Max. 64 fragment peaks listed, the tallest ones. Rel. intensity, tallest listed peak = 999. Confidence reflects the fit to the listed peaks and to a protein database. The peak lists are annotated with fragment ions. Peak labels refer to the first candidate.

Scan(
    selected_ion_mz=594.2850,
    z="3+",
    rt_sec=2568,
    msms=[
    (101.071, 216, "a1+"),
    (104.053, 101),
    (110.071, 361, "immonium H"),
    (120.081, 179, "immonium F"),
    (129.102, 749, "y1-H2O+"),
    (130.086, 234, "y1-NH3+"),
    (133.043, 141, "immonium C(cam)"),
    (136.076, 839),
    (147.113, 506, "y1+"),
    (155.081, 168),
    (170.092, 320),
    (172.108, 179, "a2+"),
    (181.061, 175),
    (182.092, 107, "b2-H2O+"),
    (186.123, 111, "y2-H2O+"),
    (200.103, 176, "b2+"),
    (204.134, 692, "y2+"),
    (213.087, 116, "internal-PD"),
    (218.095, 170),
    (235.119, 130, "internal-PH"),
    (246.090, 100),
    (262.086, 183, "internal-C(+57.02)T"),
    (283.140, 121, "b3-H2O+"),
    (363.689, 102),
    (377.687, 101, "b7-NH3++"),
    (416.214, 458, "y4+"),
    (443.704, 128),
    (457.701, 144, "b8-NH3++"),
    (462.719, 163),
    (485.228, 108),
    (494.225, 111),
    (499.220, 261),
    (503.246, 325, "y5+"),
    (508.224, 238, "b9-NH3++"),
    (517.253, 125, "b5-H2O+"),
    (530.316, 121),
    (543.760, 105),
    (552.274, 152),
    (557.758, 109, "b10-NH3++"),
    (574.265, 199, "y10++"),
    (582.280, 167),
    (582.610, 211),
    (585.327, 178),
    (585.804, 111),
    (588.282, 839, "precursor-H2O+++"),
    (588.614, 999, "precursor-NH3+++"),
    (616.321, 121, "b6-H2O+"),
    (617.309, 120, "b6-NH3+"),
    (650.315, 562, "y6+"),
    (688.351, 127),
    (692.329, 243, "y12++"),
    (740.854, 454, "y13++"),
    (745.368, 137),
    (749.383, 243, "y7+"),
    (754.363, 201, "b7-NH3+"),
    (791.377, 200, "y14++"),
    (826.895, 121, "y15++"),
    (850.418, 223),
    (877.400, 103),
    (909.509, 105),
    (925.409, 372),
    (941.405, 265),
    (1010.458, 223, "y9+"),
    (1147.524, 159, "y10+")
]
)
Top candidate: QATPHVHC(+57.02)TVFSPDGK [0.99]
Modifications: carbamidomethylation on C8
Elemental formula: C77H117N23O24S
Theoretical neutral mass: 1779.8363 Da
Observed mass: 1779.833 Da
Order not shown by the fragments: H5-V6, C8-T9, P13-D14

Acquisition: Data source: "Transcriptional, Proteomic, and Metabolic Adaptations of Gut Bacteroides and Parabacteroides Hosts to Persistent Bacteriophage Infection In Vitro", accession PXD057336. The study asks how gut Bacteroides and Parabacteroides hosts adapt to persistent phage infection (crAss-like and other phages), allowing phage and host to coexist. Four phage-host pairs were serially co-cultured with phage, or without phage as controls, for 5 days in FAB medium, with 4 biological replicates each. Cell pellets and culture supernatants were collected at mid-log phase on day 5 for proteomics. Enzymatic digestion was performed using trypsin. Spectra from Orbitrap Exploris 480, fragmentation method HCD.